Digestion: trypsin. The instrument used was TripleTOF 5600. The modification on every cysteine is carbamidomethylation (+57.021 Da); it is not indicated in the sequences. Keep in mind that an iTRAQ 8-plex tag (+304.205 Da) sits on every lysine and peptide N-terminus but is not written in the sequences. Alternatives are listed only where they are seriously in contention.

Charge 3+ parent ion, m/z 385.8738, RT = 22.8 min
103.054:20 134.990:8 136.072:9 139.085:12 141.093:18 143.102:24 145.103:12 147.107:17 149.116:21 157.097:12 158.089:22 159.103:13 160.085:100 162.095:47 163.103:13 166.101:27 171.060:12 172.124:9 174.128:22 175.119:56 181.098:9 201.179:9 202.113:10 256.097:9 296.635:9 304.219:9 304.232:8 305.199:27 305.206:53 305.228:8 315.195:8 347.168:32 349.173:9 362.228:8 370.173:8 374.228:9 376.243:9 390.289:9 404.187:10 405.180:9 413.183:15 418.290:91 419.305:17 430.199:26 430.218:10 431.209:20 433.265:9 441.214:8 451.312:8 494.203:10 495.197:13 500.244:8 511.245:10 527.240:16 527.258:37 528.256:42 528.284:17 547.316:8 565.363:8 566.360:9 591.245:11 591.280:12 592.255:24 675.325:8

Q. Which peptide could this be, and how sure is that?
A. IFPM[Oxidation]GDR - 0.99

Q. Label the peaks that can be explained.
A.
ion	m/z
y_1 +R	175.119
y_3 +GD	347.168
y_4 +M[Oxidation]	494.203
y_5 +P	591.245
b_1 +I	418.290
b_2 +F	565.363
y_5-CH4SO	527.258

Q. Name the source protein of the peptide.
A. Proteasome subunit beta type-3 (Psmb3, Q9R1P1), residues 42 to 48.

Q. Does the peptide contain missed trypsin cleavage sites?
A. No missed cleavages.

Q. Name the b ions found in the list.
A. b1 and b2.

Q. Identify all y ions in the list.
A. y1, y3, y4 and y5.